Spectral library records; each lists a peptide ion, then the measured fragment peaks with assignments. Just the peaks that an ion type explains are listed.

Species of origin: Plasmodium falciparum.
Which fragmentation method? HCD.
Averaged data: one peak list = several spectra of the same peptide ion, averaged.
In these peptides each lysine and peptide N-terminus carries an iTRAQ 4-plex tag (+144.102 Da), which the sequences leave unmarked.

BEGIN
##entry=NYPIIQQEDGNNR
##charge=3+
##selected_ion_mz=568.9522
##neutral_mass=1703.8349
# peak_mz|RelativeIntensity|Annotation
101.070|134|imm. Q
422.214|349|b2
460.224|260|y4
519.263|158|b3
575.249|352|y5
604.354|154|a4
632.349|1000|b4
704.289|281|y6
745.431|258|b5
832.350|359|y7
943.382|144|y8-NH3
END
P(correct): 0.99

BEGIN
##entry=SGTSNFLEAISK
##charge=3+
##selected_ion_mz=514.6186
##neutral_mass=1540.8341
# peak_mz|RelativeIntensity|Annotation
102.055|104|imm. E
145.109|148|cleaved tag
157.134|90|int(AI-CO)
173.093|37|int(EA-CO)
183.078|23|int(EA-H2O)
185.130|24|int(AI)
201.088|40|int(EA)
201.125|29|int(IS)
215.141|47|int(LE-CO)
232.142|30|b1
243.136|91|int(LE)
291.217|560|y1
314.174|24|int(LEA)
360.239|43|y2-H2O
372.203|43|b3-H2O
378.250|1000|y2
390.213|67|b3
459.236|57|b4-H2O
477.246|60|b4
491.335|255|y3
562.372|229|y4
563.297|37|a5
573.279|88|b5-H2O
591.290|688|b5
673.405|71|y5-H2O
691.416|170|y5
710.365|170|a6
738.360|475|b6
851.444|58|b7
980.487|51|b8
1051.524|24|b9
END
P(correct): 0.99

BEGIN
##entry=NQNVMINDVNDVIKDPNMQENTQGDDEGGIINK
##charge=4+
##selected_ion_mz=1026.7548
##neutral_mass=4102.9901
# peak_mz|RelativeIntensity|Annotation
145.108|332|cleaved tag
198.088|73|int(NT-H2O)
202.083|83|int(ND-CO)
212.103|160|int(PN)
213.088|66|int(DP)
214.119|121|int(NV)
216.098|124|int(NT)
226.083|101|int(EN-H2O)
228.135|118|int(IN)
230.078|265|int(ND)
230.114|83|int(TQ)
244.093|117|int(EN)
245.077|99|int(DE)
258.109|69|int(QE)
259.153|147|b1
291.216|969|y1
327.131|131|int(DPN)
329.146|162|int(NDV)
343.163|192|int(IND)
387.211|122|b2
388.233|365|y2-NH3
405.259|798|y2
474.203|66|int(MIND)
501.255|549|b3
501.318|169|y3-NH3
518.344|631|y3
572.329|201|a4
599.328|86|int(KDPN)
600.325|1000|b4
600.384|98|int(DVIK)
631.429|110|y4
688.453|136|y5
731.365|725|b5
745.472|327|y6
874.516|136|y7
958.492|74|b7
989.546|104|y8
1001.021|92|b15²⁺
1073.518|200|b8
1161.592|191|y10
1172.594|76|b9
END
P(correct): 0.99

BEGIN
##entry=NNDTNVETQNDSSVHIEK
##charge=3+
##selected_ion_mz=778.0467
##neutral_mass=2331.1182
# peak_mz|RelativeIntensity|Annotation
101.071|138|imm. Q
102.055|182|imm. E
110.072|691|imm. H
145.109|261|cleaved tag
198.088|67|int(TN-H2O)
202.083|91|int(ND-CO)
212.104|70|int(TQ-H2O)
216.099|127|int(TN)
223.156|109|int(HI-CO)
230.078|175|int(ND)
230.114|128|int(TQ)
251.151|89|int(HI)
259.153|162|b1
291.216|1000|y1
335.705|412|y4²⁺
373.197|100|b2
402.249|269|y2-H2O
420.259|723|y2
472.271|144|y7²⁺
488.224|484|b3
529.786|65|y8²⁺
533.344|611|y3
571.264|83|b4-H2O
670.404|582|y4
685.304|71|b5-H2O
686.293|77|b5-NH3
703.316|732|b5
769.472|100|y5
772.378|96|parent-NH3³⁺
774.393|94|a6
802.385|453|b6
856.506|105|y6
914.399|71|b7-NH3
931.427|313|b7
943.538|153|y7
1014.466|76|b8-H2O
1032.478|71|b8
1058.569|102|y8
1172.608|99|y9
END
P(correct): 0.99